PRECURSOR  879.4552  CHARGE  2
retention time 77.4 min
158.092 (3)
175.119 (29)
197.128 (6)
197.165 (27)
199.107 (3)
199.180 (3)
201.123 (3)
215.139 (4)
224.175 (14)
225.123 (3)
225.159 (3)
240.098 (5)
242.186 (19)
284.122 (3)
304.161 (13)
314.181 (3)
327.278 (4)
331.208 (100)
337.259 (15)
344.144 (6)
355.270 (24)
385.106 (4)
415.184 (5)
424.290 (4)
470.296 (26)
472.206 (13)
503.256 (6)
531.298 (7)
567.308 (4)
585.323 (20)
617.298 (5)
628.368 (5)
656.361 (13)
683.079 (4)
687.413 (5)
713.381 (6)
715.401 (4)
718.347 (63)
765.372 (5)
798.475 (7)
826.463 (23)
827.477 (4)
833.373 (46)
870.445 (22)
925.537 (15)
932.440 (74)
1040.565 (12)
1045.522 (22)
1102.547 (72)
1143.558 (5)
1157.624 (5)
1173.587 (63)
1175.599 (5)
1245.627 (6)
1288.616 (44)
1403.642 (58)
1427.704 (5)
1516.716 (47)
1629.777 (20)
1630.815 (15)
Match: KLLDDAGIVDTNGDGVR
Match confidence: 98%
Mods: none; Elemental formula: C73H124N22O28; Error: +0.2 ppm; Share of listed intensity explained: 83%; Bonds covered: 13 of 16; Organism: Ruegeria pomeroyi; Stretches of unproven order: K1-L2, G13-D14, G15-V16
Fragment assignments:
158.092 (3) y1-NH3
175.119 (29) y1
197.128 (6) ?
197.165 (27) ?
199.107 (3) ?
199.180 (3) ?
201.123 (3) ?
215.139 (4) ?
224.175 (14) b2-H2O
225.123 (3) ?
225.159 (3) b2-NH3
240.098 (5) ?
242.186 (19) b2
284.122 (3) ?
304.161 (13) ?
314.181 (3) y3-NH3
327.278 (4) a3
331.208 (100) y3
337.259 (15) b3-H2O
344.144 (6) int. LDD
355.270 (24) b3
385.106 (4) ?
415.184 (5) int. LDDA
424.290 (4) ?
470.296 (26) b4
472.206 (13) ?
503.256 (6) y5
531.298 (7) ?
567.308 (4) b5-H2O
585.323 (20) b5
617.298 (5) y6
628.368 (5) a6
656.361 (13) b6
683.079 (4) ?
687.413 (5) ?
713.381 (6) b7
715.401 (4) ?
718.347 (63) y7
765.372 (5) ?
798.475 (7) a8
826.463 (23) b8
827.477 (4) ?
833.373 (46) y8
870.445 (22) parent-H2O 2+
925.537 (15) b9
932.440 (74) y9
1040.565 (12) b10
1045.522 (22) y10
1102.547 (72) y11
1143.558 (5) ?
1157.624 (5) ?
1173.587 (63) y12
1175.599 (5) ?
1245.627 (6) ?
1288.616 (44) y13
1403.642 (58) y14
1427.704 (5) b14
1516.716 (47) y15
1629.777 (20) ?
1630.815 (15) ?

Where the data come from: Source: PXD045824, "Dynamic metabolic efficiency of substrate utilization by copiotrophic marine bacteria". The study's record names Alteromonas macleodii and Ruegeria pomeroyi DSS-3. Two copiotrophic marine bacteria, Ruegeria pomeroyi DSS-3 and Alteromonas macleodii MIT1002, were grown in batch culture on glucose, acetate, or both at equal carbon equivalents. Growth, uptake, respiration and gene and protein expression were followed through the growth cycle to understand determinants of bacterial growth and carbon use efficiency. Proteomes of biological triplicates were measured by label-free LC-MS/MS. Sample conditions: strain: DSS-3; material: cells; medium: acetate. The protease here was trypsin. Measurements were performed with Orbitrap Fusion as the instrument.